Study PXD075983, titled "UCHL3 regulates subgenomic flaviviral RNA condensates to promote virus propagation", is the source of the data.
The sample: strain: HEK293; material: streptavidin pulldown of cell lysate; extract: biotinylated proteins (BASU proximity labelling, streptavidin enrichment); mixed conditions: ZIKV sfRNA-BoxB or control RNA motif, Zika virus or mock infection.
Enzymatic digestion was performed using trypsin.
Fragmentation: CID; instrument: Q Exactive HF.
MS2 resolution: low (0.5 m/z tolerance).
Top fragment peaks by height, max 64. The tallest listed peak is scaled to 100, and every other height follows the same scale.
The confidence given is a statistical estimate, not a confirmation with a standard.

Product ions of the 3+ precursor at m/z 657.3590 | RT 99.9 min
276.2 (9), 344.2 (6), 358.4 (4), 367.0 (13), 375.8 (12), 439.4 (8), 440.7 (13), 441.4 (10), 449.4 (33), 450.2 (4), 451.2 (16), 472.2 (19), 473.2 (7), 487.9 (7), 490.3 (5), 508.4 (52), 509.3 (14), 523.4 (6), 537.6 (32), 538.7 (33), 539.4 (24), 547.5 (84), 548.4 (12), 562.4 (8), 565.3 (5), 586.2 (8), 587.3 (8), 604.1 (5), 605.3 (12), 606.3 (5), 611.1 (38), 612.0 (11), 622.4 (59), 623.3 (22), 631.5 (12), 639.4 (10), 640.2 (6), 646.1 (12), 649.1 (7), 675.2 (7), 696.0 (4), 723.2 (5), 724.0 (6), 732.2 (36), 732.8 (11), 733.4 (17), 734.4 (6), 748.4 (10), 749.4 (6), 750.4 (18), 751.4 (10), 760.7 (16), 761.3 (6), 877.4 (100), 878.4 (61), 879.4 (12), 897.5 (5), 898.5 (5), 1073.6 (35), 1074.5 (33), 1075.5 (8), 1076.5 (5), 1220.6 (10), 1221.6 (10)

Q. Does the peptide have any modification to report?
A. Yes. What should be reported: a TMTpro tag on the N-terminus and a TMTpro tag on K11.

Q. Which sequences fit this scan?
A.
  [+304.2071]-EQWEPVFQNGK[+304.2071] 0.99

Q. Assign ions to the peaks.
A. 877.4 (b4) | 547.5 (y7²⁺) | 878.4 (b4 isotope) | 622.4 (y3) | 508.4 (y2) | 611.1 (b7²⁺) | 732.2 (b9²⁺) | 1073.6 (b6) | 449.4 (y5²⁺) | 537.6 (b6²⁺) | 623.3 (y3 isotope) | 750.4 (y4) | 733.4 (y4-NH3) | 451.2 (y1) | 760.7 (b10²⁺) | 509.3 (y2 isotope) | 605.3 (y3-NH3) | 375.8 (y4²⁺) | 748.4 (b3) | 1220.6 (b7) | 751.4 (y4 isotope) | 562.4 (b2) | 487.9 (b5²⁺) | 734.4 (y4-NH3 isotope) | 749.4 (b3 isotope) | 606.3 (y3-NH3 isotope) | 897.5 (y5) | 696.0 (y9-H2O²⁺)

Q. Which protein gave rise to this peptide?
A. Protein FRG1 (FRG1, Q14331), residues 136 to 146.

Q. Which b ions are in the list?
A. b2, b3, b4, b5, b6, b7, b9 and b10.

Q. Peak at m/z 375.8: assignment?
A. Peak at m/z 375.8, assigned y4²⁺: the last 4 residues (QNGK), charge 2+.

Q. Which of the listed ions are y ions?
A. y1, y2, y3, y4, y5 and y7.